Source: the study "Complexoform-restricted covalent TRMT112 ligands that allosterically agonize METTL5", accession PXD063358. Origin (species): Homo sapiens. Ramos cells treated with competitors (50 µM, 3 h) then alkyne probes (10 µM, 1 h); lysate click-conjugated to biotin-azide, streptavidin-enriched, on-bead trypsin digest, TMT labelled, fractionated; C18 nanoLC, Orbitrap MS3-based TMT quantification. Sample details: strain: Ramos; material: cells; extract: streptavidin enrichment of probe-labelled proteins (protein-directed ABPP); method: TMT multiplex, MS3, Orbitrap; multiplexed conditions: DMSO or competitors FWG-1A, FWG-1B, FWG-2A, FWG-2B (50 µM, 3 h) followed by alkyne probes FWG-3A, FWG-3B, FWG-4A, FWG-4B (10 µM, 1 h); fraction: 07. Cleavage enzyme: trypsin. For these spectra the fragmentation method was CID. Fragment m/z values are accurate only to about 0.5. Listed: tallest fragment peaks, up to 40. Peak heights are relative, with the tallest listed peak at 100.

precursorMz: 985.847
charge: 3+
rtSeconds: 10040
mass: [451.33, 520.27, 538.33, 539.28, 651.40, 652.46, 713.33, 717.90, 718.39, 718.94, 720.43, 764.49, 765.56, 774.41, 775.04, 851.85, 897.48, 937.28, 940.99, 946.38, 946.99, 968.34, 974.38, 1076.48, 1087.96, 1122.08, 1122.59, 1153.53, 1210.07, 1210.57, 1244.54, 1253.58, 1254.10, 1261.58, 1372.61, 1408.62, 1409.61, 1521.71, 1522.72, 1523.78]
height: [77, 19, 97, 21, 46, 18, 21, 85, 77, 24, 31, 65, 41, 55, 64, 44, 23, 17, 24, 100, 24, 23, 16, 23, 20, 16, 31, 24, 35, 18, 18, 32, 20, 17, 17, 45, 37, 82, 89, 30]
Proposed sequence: NQEDLLSEFGQFLPDANSSVLLSK(tmtpro)
Est. probability: 0.90
Mods: a TMTpro tag on K24
Molecular formula: C125[13C]7H208N30[15N]2O44
Theoretical neutral mass: 2954.5198 Da
Backbone bonds with an ion: 9 of 23
Source protein: Paired amphipathic helix protein Sin3a (SIN3A, Q96ST3)
Location: 368-391
Species: Homo sapiens
Precursor neutral mass: 2954.519 Da
Matched peaks: y1 451.33 | y2-H2O 520.27 | y2 538.33 | y2 13C 539.28 | y3 651.40 | y3 13C 652.46 | b6 713.33 | y11²⁺ 717.90 | y4 764.49 | y4 13C 765.56 | y12²⁺ 774.41 | y15²⁺ 940.99 | b9 1076.48 | b20-H2O²⁺ or b20-NH3²⁺ 1087.96 | y18²⁺ 1122.59 | b21²⁺ 1153.53 | b22²⁺ 1210.07 | b23²⁺ 1253.58 | b11 1261.58 | b12 1408.62 | b12 13C 1409.61 | b13 1521.71 | b13 13C 1522.72